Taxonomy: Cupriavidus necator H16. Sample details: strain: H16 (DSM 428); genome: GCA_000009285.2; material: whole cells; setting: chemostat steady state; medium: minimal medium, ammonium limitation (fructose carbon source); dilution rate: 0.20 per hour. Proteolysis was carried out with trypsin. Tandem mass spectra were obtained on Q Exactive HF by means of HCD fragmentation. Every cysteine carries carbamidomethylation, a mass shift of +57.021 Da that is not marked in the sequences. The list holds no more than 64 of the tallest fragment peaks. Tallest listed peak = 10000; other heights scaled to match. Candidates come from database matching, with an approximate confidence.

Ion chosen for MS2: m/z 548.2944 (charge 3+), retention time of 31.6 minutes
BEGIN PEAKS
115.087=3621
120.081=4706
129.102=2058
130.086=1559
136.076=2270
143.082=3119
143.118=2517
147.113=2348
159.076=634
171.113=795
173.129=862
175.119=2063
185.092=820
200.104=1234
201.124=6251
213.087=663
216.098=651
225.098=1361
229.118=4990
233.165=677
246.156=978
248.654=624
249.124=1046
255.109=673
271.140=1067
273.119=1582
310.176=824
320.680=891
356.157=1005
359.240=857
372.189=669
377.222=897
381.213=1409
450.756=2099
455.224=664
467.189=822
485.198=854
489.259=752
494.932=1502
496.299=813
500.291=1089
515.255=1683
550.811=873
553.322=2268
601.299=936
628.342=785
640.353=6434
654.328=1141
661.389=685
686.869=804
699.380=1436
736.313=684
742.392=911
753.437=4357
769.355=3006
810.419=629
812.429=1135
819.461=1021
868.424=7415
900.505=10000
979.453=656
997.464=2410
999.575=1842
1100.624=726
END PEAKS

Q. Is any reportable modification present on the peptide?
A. The answer is no.

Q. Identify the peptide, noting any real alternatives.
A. AAQTGNTVFLSGHIAR [confident, 99%]

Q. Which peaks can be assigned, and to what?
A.
175.119  y1
246.156  y2
359.240  y3
496.299  y4
248.654  y4(2+)
553.322  y5
640.353  y6
320.680  y6(2+)
753.437  y7
377.222  y7(2+)
900.505  y8
450.756  y8(2+)
999.575  y9
500.291  y9(2+)
1100.624  y10
550.811  y10(2+)
686.869  y13(2+)
143.082  b2
271.140  b3
372.189  b4
742.392  y14-17(2+)
115.087  a2
159.076  int(TG)
173.129  int(TV-28)
200.104  int(AQ)
201.124  int(TV)
216.098  int(NT)
255.109  int(TGN-18)
273.119  int(TGN)
120.081  F immonium

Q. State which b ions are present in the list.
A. b2, b3 and b4.